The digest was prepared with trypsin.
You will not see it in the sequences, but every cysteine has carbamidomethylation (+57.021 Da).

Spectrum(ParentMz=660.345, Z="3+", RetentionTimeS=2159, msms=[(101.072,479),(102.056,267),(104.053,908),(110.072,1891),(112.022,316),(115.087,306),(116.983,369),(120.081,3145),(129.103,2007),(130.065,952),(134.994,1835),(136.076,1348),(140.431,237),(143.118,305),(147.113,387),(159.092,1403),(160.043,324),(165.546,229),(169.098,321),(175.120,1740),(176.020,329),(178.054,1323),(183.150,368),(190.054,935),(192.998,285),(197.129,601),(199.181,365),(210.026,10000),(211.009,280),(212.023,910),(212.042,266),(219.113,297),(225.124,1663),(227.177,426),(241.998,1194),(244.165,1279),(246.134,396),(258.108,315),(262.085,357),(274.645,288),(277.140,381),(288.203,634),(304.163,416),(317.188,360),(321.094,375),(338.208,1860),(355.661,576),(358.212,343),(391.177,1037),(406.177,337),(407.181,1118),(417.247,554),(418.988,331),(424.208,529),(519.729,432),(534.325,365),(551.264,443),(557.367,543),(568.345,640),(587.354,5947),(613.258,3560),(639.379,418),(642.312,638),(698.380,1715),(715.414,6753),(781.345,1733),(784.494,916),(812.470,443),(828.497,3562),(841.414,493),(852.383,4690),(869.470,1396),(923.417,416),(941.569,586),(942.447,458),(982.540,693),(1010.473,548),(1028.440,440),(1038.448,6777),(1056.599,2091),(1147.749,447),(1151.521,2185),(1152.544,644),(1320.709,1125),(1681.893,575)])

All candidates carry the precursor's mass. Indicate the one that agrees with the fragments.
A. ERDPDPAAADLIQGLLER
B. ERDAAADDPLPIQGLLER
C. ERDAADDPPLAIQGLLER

A, i.e. ERDPDPAAADLIQGLLER.

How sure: 0.99
Peaks accounted for: imm Q 101.07 | a1+ 102.06 | internal PA 169.10 | y1+ 175.12 | internal LI-CO 199.18 | internal LI 227.18 | internal AAD 258.11 | y2+ 304.16 | b6++ 355.66 | y6++ 358.21 | b7++ 391.18 | y3+ 417.25 | b10++ 519.73 | y5+ 587.35 | b5+ 613.26 | y6-NH3+ 698.38 | y6+ 715.41 | b7+ 781.35 | y7+ 828.50 | b8+ 852.38 | b9+ 923.42 | y8+ 941.57 | b10+ 1038.45 | y9+ 1056.60 | b11+ 1151.52